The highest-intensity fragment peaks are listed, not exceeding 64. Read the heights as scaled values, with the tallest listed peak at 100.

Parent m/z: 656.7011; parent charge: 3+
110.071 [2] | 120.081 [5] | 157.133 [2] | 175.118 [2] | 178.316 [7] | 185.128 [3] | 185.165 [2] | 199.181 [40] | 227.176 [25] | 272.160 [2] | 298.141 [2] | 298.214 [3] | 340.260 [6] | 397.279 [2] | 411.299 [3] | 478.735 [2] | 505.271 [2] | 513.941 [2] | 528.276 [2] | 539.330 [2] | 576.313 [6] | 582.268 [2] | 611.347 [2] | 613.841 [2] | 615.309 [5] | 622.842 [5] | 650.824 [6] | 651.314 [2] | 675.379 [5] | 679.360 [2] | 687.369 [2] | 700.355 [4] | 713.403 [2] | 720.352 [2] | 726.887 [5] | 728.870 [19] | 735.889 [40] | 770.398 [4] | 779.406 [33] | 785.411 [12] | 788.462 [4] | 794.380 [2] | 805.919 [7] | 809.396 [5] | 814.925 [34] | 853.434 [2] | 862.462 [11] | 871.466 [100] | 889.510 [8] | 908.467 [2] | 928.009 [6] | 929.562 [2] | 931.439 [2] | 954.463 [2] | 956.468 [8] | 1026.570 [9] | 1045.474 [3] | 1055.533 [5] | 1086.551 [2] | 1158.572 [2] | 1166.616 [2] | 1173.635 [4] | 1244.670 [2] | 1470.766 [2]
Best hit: IILASPEAFHTLVAATASR (prob. 0.99)
Mods: none; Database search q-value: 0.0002; Measured neutral mass: 1967.081 Da; Stretches of unproven order: A15-S18
Ions assigned:
110.071 [2] = imm H | 120.081 [5] = imm F | 157.133 [2] = internal-LA-CO | 175.118 [2] = y1 | 178.316 [7] = unknown | 185.128 [3] = internal-LA | 185.165 [2] = unknown | 199.181 [40] = a2 | 227.176 [25] = b2 | 272.160 [2] = internal-LAS | 298.141 [2] = internal-PEA | 298.214 [3] = internal-ILA | 340.260 [6] = b3 | 397.279 [2] = unknown | 411.299 [3] = b4 | 478.735 [2] = unknown | 505.271 [2] = y5 | 513.941 [2] = unknown | 528.276 [2] = unknown | 539.330 [2] = unknown | 576.313 [6] = y6 | 582.268 [2] = internal-PEAFH | 611.347 [2] = unknown | 613.841 [2] = y12-H2O++ | 615.309 [5] = unknown | 622.842 [5] = y12++ | 650.824 [6] = unknown | 651.314 [2] = unknown | 675.379 [5] = y7 | 679.360 [2] = unknown | 687.369 [2] = y13++ | 700.355 [4] = unknown | 713.403 [2] = unknown | 720.352 [2] = unknown | 726.887 [5] = y14-H2O++ | 728.870 [19] = unknown | 735.889 [40] = y14++ | 770.398 [4] = y15-H2O++ | 779.406 [33] = y15++ | 785.411 [12] = unknown | 788.462 [4] = y8 | 794.380 [2] = unknown | 805.919 [7] = y16-H2O++ | 809.396 [5] = unknown | 814.925 [34] = y16++ | 853.434 [2] = unknown | 862.462 [11] = y17-H2O++ | 871.466 [100] = y17++ | 889.510 [8] = y9 | 908.467 [2] = unknown | 928.009 [6] = y18++ | 929.562 [2] = unknown | 931.439 [2] = unknown | 954.463 [2] = unknown | 956.468 [8] = unknown | 1026.570 [9] = y10 | 1045.474 [3] = unknown | 1055.533 [5] = unknown | 1086.551 [2] = unknown | 1158.572 [2] = unknown | 1166.616 [2] = unknown | 1173.635 [4] = y11 | 1244.670 [2] = y12 | 1470.766 [2] = y14
Another precursor seems to contribute: TLHPMTQFVIGVAALNHDSQFAAR (4+), giving y7 794.380, b7 809.396, y8 931.439, b8 956.468, b9 1055.533, y10 1158.572

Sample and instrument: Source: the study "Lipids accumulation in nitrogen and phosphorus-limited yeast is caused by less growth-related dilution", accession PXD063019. Organisms in this study: Yarrowia lipolytica and Rhodotorula toruloides. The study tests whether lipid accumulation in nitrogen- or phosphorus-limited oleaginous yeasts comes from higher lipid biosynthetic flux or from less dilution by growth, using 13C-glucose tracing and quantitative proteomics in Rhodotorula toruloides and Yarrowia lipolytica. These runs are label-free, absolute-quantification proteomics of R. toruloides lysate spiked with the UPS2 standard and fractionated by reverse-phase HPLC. Sample details: strain: IFO0880; material: cells; method: label-free data-dependent acquisition, Orbitrap Fusion Lumos. Enzyme used for proteolysis: trypsin. Fragmentation technique: HCD.